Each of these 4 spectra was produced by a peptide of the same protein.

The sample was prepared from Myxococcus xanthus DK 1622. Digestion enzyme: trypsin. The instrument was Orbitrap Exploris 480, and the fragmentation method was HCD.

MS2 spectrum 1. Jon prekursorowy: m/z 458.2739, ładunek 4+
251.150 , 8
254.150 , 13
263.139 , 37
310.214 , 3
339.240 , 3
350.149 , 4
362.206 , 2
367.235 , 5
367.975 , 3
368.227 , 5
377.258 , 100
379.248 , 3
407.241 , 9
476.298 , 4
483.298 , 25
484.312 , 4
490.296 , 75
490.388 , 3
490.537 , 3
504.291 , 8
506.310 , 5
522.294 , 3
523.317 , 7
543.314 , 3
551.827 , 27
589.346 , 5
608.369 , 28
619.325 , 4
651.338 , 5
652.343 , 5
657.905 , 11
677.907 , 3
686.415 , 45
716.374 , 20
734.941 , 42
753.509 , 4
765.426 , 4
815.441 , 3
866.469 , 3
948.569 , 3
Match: VYVPGVLHPDLRVPLR
Posterior probability: 99%
Labelled peaks: 753.509 = y6+; 377.258 = y6++; 483.298 = y8++; 551.827 = y9++; 608.369 = y10++; 657.905 = y11++; 686.415 = y12++; 734.941 = y13++; 490.296 = y13+++; 367.975 = y13++++; 523.317 = y14+++; 263.139 = b2+; 362.206 = b3+; 948.569 = y8-NH3+; 543.314 = y9-NH3++; 677.907 = y12-NH3++; 254.150 = internal-VPG; 310.214 = internal-VPL; 350.149 = internal-HPD; 367.235 = internal-PGVL; 504.291 = internal-PGVLH
Likely interfering peptide: HLGVVTLEFEVK, 3+, precursor 457.59. Ions: 251.150 = b2+; 407.241 = b4+; 506.310 = b5+; 522.294 = y4+; 651.338 = y5+

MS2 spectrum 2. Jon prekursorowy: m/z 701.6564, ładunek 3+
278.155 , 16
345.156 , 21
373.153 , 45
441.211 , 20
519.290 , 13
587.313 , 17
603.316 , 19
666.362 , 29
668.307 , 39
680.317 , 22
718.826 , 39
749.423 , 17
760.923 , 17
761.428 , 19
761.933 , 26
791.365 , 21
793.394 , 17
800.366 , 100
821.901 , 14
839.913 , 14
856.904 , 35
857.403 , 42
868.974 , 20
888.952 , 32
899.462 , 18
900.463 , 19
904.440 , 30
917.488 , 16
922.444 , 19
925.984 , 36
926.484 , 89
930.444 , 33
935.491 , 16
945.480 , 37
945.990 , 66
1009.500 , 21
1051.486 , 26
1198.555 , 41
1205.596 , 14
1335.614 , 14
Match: ENFLYTHFEEIC(+57.02)EIMK
Posterior probability: 99%
Labelled peaks: 278.155 = y2+; 680.317 = y5+; 793.394 = y6+; 922.444 = y7+; 1051.486 = y8+; 1198.555 = y9+; 1335.614 = y10+; 668.307 = y10++; 800.366 = y12++; 856.904 = y13++; 930.444 = y14++; 904.440 = y7-H2O+; 791.365 = y12-H2O++; 373.153 = b3-H2O+; 857.403 = y13++ iso1

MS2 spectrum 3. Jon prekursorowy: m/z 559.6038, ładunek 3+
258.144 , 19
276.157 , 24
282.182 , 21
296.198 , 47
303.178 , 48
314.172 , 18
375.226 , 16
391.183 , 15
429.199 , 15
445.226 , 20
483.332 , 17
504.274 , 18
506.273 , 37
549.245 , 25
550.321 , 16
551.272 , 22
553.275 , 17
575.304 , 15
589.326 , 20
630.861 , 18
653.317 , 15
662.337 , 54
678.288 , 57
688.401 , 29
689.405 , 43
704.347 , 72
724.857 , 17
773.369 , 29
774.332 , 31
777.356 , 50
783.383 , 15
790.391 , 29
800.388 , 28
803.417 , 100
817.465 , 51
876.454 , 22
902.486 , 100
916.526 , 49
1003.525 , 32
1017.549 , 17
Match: QGVSDDTALQSALDEK
Posterior probability: 99%
Labelled peaks: 276.157 = y2+; 391.183 = y3+; 504.274 = y4+; 575.304 = y5+; 662.337 = y6+; 790.391 = y7+; 653.317 = y12++; 774.332 = b8+; 258.144 = y2-H2O+; 773.369 = y7-NH3+

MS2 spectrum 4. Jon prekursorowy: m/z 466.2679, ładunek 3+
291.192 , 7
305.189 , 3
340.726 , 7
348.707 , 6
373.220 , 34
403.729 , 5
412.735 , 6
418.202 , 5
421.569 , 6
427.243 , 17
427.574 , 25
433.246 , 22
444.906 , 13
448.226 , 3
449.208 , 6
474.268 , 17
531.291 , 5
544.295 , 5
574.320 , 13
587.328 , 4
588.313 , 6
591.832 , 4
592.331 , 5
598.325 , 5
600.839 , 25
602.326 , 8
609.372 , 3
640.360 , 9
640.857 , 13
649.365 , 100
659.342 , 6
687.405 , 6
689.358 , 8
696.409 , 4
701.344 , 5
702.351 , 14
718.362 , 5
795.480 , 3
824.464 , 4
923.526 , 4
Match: VPLREISQTPTR
Posterior probability: 99%
Labelled peaks: 373.220 = y3+; 474.268 = y4+; 602.326 = y5+; 689.358 = y6+; 544.295 = y9++; 600.839 = y10++; 649.365 = y11++; 433.246 = y11+++; 795.480 = b7+; 923.526 = b8+; 591.832 = y10-H2O++; 592.331 = y10-NH3++; 640.360 = y11-H2O++; 640.857 = y11-NH3++; 609.372 = internal-PLREI; 696.409 = internal-PLREIS

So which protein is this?
Phosphomethylpyrimidine synthase (thiC, Q1D4L3).

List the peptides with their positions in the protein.
VYVPGVLHPDLRVPLR (29-44), VPLREISQTPTR (41-52), ENFLYTHFEEICEIMK (361-376), QGVSDDTALQSALDEK (596-611).

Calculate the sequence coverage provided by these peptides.
The covered part amounts to 56 of 624 residues (9%).